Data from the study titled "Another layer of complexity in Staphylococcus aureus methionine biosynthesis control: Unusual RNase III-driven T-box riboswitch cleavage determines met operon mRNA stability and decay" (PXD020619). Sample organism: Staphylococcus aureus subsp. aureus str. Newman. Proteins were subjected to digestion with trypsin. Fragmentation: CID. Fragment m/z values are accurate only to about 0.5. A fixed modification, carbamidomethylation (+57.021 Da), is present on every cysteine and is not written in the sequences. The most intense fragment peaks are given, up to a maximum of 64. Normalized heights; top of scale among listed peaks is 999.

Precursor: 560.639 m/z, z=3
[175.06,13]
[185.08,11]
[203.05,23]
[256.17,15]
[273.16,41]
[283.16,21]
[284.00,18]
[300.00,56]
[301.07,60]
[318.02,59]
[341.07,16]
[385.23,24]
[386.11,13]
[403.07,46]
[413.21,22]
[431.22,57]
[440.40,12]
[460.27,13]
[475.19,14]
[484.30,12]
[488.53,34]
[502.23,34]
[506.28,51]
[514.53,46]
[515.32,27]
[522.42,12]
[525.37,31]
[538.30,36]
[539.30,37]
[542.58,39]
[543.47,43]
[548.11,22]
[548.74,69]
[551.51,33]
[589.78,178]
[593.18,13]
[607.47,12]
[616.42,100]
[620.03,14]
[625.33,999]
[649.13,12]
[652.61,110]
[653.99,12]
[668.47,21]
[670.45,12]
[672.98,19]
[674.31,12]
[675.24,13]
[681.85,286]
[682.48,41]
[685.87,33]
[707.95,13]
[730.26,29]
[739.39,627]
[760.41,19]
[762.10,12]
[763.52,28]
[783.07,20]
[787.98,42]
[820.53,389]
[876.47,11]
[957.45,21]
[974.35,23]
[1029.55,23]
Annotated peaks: [(668.47, "y6"), (539.30, "y10 2+"), (589.78, "y11 2+ +T"), (625.33, "y12 2+ +A"), (681.85, "y13 2+ +I"), (739.39, "y14 2+ +D"), (203.05, "b2 +DS"), (318.02, "b3 +D"), (431.22, "b4 +I"), (502.23, "b5 +A"), (763.52, "b15 2+"), (616.42, "y12-H2O 2+"), (300.00, "b3-H2O"), (413.21, "b4-H2O")]
Proposed sequence: DSDIATTATK(+8)VELATK(+8)
Confidence: high, 99%
Alternative assignments: n/a
Mods: a heavy SILAC label on K10 and a heavy SILAC label on K16
Chemical formula: C58[13C]12H122N14[15N]4O28
Cleavages seen: 7 of 15
Protein: Large ribosomal subunit protein uL18 (rplR, A6QJ76)
Order taken from the database: D1-S2, T7-K10, V11-T15